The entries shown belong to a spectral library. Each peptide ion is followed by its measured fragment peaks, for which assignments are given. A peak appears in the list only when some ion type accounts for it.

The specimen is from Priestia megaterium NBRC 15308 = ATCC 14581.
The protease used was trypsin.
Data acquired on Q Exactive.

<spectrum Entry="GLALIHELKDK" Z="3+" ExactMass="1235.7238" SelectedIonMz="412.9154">
<mz>86.097 88.040 110.072 129.102 130.086 143.118 147.113 157.133 171.113 185.128 199.180 227.176 242.150 242.185 249.099 251.149 262.140 267.109 362.181 380.191 390.234 435.272 503.317 614.346 632.360 751.410 769.422</mz>
<relInt>1000 40 176 282 119 734 116 132 145 57 161 34 26 27 17 38 50 67 42 36 27 18 28 23 22 97 65</relInt>
<ann>"imm. L/I" "imm. D" "imm. H" "y1-H2O+" "y1-NH3+" "a2+" "y1+" "internal-LA-CO" "b2+" "internal-LA" "internal-LI-CO" "internal-LI" "b3+" "internal-LK" "internal-HE-H2O" "internal-IH" "y2+" "internal-HE" "internal-IHE-H2O" "internal-IHE" "y3+" "internal-ALIH" "y4+" "y5-H2O+" "y5+" "y6-H2O+" "y6+"</ann>
</spectrum>
Chance of being right: 0.99

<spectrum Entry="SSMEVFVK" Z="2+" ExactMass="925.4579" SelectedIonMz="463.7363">
<mz>72.081 84.045 84.081 102.055 104.053 120.081 129.102 130.086 147.076 147.113 157.061 175.071 228.171 246.181 288.100 358.177 360.157 376.185 393.251 492.321 621.360</mz>
<relInt>170 359 371 549 1000 120 364 341 899 424 39 407 29 108 33 29 62 48 82 57 55</relInt>
<ann>"imm. V" "imm. E-H2O" "imm. K-NH3" "imm. E" "imm. M" "imm. F" "y1-H2O+" "y1-NH3+" "a2+" "y1+" "b2-H2O+" "b2+" "y2-H2O+" "y2+" "b3-H2O+" "internal-EVF-H2O" "internal-MEV" "internal-EVF" "y3+" "y4+" "y5+"</ann>
</spectrum>
Chance of being right: 0.99